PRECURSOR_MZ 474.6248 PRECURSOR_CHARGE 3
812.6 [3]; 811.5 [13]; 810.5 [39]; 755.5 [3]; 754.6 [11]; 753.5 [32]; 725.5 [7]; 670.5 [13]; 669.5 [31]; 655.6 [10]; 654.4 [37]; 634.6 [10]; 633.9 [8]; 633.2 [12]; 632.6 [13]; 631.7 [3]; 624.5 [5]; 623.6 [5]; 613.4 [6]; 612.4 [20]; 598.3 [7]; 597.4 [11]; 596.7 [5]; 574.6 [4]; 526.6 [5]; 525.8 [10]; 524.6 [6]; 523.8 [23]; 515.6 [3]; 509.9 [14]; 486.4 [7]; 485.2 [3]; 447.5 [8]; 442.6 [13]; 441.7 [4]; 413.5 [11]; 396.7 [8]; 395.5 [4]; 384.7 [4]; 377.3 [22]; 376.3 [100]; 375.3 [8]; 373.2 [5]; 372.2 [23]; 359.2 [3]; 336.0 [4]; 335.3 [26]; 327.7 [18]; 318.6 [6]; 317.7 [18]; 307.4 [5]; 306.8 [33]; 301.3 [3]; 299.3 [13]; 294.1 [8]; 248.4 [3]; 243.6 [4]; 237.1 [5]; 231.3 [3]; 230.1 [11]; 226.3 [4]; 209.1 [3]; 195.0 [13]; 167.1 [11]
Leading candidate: [+229.1629]-AAPQGVGHVK[+229.1629]
Confidence: high
Modifications: a TMT 6/10/11-plex tag on the N-terminus and a TMT 6/10/11-plex tag on K10 | Mass error: -2.1 ppm | Bond coverage: 7 of 9 | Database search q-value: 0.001
Peak labels:
  301.3 b1
  306.8 y3++
  327.7 b5++
  335.3 y4++
  372.2 b2
  373.2 b2 iso1
  376.3 y1
  384.7 y5++
  413.5 y6++
  523.8 b9++
  525.8 y8++
  597.4 b4
  612.4 y3
  613.4 y3 iso1
  654.4 b5
  655.6 b5 iso1
  669.5 y4
  670.5 y4 iso1
  753.5 b6
  754.6 b6 iso1
  810.5 b7
  811.5 b7 iso1

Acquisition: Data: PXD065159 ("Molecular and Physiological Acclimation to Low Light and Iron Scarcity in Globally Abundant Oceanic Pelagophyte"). The sample material stems from Pelagomonas calceolata. Sample conditions: strain: CCMP1756; material: cells; medium: Aquil synthetic seawater; mixed conditions: iron replete, deplete and resupply at high and low light, day and night, plus pooled reference; fraction: 10. Enzymatic digestion was performed using trypsin. Instrument = LTQ Orbitrap Velos; fragmentation = CID. Fragment masses are of low resolution, good to about 0.5 m/z.